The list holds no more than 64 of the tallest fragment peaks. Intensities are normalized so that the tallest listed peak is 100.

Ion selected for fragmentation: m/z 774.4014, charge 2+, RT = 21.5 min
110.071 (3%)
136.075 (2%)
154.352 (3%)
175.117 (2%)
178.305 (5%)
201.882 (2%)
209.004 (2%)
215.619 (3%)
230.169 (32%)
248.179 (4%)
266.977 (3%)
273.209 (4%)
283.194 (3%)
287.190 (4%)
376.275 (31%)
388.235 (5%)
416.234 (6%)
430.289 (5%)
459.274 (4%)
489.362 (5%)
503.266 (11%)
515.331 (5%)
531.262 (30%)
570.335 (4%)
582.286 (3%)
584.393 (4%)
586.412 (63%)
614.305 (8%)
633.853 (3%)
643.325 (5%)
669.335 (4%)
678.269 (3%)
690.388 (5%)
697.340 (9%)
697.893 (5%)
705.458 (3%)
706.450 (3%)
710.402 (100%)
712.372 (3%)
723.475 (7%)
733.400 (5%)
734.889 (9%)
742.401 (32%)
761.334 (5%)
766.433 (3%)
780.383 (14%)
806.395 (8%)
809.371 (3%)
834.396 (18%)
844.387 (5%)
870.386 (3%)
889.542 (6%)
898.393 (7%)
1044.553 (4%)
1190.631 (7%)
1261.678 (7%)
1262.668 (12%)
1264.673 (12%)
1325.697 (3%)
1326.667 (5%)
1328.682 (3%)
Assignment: [TMT6plex]-GEDM[Oxidation]M[Oxidation]HPLK[TMT6plex] - 0.99
Precursor error: -0.4 ppm
Order not shown by the fragments: none
Peak assignments:
110.071 (3%) = imm. H
136.075 (2%) = unassigned
154.352 (3%) = unassigned
175.117 (2%) = unassigned
178.305 (5%) = unassigned
201.882 (2%) = unassigned
209.004 (2%) = unassigned
215.619 (3%) = unassigned
230.169 (32%) = intact tag
248.179 (4%) = unassigned
266.977 (3%) = unassigned
273.209 (4%) = unassigned
283.194 (3%) = unassigned
287.190 (4%) = b(1)
376.275 (31%) = y(1)
388.235 (5%) = a(2)
416.234 (6%) = b(2)
430.289 (5%) = unassigned
459.274 (4%) = unassigned
489.362 (5%) = y(2)
503.266 (11%) = a(3)
515.331 (5%) = unassigned
531.262 (30%) = b(3)
570.335 (4%) = unassigned
582.286 (3%) = unassigned
584.393 (4%) = unassigned
586.412 (63%) = y(3)
614.305 (8%) = unassigned
633.853 (3%) = unassigned
643.325 (5%) = unassigned
669.335 (4%) = unassigned
678.269 (3%) = unassigned
690.388 (5%) = unassigned
697.340 (9%) = unassigned
697.893 (5%) = unassigned
705.458 (3%) = y(4)-18
706.450 (3%) = y(4)-17
710.402 (100%) = unassigned
712.372 (3%) = unassigned
723.475 (7%) = y(4)
733.400 (5%) = unassigned
734.889 (9%) = unassigned
742.401 (32%) = p-64^2
761.334 (5%) = b(5)-64
766.433 (3%) = unassigned
780.383 (14%) = unassigned
806.395 (8%) = unassigned
809.371 (3%) = unassigned
834.396 (18%) = unassigned
844.387 (5%) = unassigned
870.386 (3%) = unassigned
889.542 (6%) = unassigned
898.393 (7%) = b(6)-64
1044.553 (4%) = unassigned
1190.631 (7%) = unassigned
1261.678 (7%) = unassigned
1262.668 (12%) = unassigned
1264.673 (12%) = unassigned
1325.697 (3%) = unassigned
1326.667 (5%) = unassigned
1328.682 (3%) = unassigned

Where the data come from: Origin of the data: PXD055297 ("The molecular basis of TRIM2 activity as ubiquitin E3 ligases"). The study covers Homo sapiens and Mus musculus. Cleavage enzyme: trypsin. Fragmented using HCD.